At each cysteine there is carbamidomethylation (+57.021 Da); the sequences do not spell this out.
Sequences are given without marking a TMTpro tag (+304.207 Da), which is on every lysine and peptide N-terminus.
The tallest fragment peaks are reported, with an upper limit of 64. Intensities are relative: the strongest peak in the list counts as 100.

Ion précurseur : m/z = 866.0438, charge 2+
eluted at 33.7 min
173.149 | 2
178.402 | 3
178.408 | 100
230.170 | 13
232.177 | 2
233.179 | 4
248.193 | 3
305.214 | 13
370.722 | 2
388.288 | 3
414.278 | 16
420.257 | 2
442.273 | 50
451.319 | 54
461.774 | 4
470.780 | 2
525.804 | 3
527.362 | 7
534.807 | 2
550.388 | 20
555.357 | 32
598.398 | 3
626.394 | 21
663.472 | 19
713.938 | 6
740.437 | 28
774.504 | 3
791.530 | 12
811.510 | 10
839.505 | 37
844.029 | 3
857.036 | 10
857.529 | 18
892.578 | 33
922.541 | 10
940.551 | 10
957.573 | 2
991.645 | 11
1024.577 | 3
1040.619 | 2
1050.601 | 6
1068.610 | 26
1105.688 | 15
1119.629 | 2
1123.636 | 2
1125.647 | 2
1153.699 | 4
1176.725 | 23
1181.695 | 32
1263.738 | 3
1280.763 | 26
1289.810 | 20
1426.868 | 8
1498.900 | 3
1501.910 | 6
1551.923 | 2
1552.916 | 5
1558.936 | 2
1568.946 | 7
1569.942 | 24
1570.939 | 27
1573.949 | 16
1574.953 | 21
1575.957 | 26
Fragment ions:
  305.214 intact tag
  414.278 a1
  420.257 b5 2+
  442.273 b1
  451.319 y1
  461.774 b6-H2O 2+
  470.780 b6 2+
  525.804 b7-H2O 2+
  527.362 a2
  534.807 b7 2+
  550.388 y2
  555.357 b2
  598.398 a3
  626.394 b3
  663.472 y3
  740.437 b4
  774.504 y4-NH3
  791.530 y4
  811.510 a5
  839.505 b5
  857.036 precursor-H2O 2+
  857.529 precursor-NH3 2+
  892.578 y5
  922.541 b6-H2O
  940.551 b6
  991.645 y6
  1040.619 a7
  1050.601 b7-H2O
  1068.610 b7
  1105.688 y7
  1153.699 a8
  1176.725 y8
  1181.695 b8
  1263.738 b9-NH3
  1280.763 b9
  1289.810 y9
Hits: {"HLANVTQLVK": "99%"}
Mods: only the fixed ones; Share of listed intensity explained: 66%; Backbone bonds with an ion: 9 of 9; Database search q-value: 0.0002; Protein: Zinc finger protein RFP (TRIM27, P14373); Location: 70-79; Measured neutral mass: 1730.073 Da; Stretches of unproven order: none

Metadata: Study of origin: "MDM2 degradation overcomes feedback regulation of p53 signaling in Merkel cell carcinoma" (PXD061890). Taxonomy: Homo sapiens. Proteolysis was carried out with trypsin. Recorded with HCD fragmentation (instrument: Orbitrap Fusion Lumos).